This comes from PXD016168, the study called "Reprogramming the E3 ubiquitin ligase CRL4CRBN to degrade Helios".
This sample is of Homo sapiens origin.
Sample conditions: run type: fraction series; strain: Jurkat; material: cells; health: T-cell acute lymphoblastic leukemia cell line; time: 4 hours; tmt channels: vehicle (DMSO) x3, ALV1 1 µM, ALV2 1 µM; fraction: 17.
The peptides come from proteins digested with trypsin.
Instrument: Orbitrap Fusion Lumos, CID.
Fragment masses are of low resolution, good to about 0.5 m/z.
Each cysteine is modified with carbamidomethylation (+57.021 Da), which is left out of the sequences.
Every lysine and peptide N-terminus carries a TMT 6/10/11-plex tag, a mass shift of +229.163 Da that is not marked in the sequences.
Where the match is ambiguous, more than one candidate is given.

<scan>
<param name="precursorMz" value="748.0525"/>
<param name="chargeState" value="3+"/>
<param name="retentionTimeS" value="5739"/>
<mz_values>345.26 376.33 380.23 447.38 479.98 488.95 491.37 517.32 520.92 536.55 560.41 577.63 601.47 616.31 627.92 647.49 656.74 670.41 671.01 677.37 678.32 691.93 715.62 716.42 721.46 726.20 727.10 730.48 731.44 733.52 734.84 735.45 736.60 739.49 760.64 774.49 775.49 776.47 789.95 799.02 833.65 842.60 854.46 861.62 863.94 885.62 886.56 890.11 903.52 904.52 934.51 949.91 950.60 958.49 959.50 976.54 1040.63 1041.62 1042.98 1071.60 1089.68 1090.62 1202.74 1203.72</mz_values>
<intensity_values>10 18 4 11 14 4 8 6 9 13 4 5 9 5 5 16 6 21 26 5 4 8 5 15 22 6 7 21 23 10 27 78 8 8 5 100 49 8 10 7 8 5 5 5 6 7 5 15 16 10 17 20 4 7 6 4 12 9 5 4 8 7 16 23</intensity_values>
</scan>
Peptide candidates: {"N(+0.98)GDVCISILHEPGEDK": 0.90}
Modified residues: deamidation on N1 | Calculated monoisotopic mass: 2241.1353 Da | Precursor error: +0.2 ppm | Explained intensity: 45% | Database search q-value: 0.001 | Order taken from the database: G2-D3, C5-S7, P12-E14
Labelled peaks:
376.33	y(1)
491.37	y(2)
774.49	y(5)
903.52	y(6)
1040.63	y(7)
520.92	y(7) 2+
949.91	y(15) 2+
345.26	b(1)
517.32	b(3)
616.31	b(4)
976.54	b(7)
1089.68	b(8)
1202.74	b(9)
670.41	b(10) 2+
734.84	b(11) 2+
854.46	y(13)-H2O 2+
958.49	b(7)-H2O
1071.60	b(8)-H2O
536.55	b(8)-H2O 2+
775.49	y(5) iso1
904.52	y(6) iso1
1041.62	y(7) iso1